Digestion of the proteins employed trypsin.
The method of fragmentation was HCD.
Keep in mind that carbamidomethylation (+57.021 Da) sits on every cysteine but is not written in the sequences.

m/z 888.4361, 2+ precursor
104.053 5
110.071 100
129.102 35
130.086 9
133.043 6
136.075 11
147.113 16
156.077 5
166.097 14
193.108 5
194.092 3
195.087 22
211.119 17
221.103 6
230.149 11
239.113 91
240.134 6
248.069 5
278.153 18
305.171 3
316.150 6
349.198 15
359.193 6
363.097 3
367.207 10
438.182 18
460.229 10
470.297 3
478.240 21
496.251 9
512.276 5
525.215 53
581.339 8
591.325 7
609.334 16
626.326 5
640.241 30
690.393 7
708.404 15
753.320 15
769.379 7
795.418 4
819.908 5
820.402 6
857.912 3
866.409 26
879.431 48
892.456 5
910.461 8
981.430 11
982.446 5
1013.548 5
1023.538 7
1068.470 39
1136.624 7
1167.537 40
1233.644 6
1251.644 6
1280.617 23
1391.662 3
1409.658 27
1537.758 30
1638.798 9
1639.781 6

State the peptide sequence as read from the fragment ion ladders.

Precursor: m/z 888.4361; charge: 2+; neutral mass: 1774.858 Da.

y series, read from the C-terminus, beginning at water plus a proton (19.018):
y1 147.113: +128.095 = K
y2 278.153: +131.040 = M
y3 438.182: +160.029 = C(+57.02)
y4 525.215: +87.033 = S
y5 640.241: +115.026 = D
y6 753.320: +113.079 = L/I
y7 866.409: +113.089 = L/I
y8 981.430: +115.021 = D
y9 1068.470: +87.040 = S
y10 1167.537: +99.067 = V
y11 1280.617: +113.080 = L/I
y12 1409.658: +129.041 = E
y13 1537.758: +128.100 = K
y14 1638.798: +101.040 = T
What remains between the final y ion and the whole peptide (MH+)? 137.07 = H

The b series goes from the N-terminus, and its starting value is a proton (1.007):
b2 239.113: +238.106 = a gap consistent with H + T
b3 367.207: +128.094 = K
b4 496.251: +129.044 = E
b5 609.334: +113.083 = L/I
b6 708.404: +99.070 = V
b8 910.461: +202.057 = a gap consistent with D + S
b9 1023.538: +113.077 = L/I
b10 1136.624: +113.086 = L/I
b11 1251.644: +115.020 = D

The peptide HTKEIVSDLIDSCMK is the match, with a theoretical mass of 1774.859 Da. Telling L from I takes more than these masses.

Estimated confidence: almost certain
Peak labels:
  104.053 imm(M)
  110.071 imm(H)
  129.102 y1-18
  130.086 y1-17
  133.043 imm(C(cam))
  147.113 y1
  211.119 a2
  221.103 b2-18
  230.149 int(TK)
  239.113 b2
  248.069 int(SC)
  278.153 y2
  316.150 int(SDL)
  349.198 b3-18
  359.193 int(TKE)
  363.097 int(DSC)
  367.207 b3
  438.182 y3
  470.297 int(KEIV)
  478.240 b4-18
  496.251 b4
  512.276 b9^2
  525.215 y4
  581.339 a5
  591.325 b5-18
  609.334 b5
  626.326 b11^2
  640.241 y5
  690.393 b6-18
  708.404 b6
  753.320 y6
  769.379 y13^2
  819.908 y14^2
  866.409 y7
  879.431 p-18^2
  892.456 b8-18
  910.461 b8
  981.430 y8
  1023.538 b9
  1068.470 y9
  1136.624 b10
  1167.537 y10
  1233.644 b11-18
  1251.644 b11
  1280.617 y11
  1391.662 y12-18
  1409.658 y12
  1537.758 y13
  1638.798 y14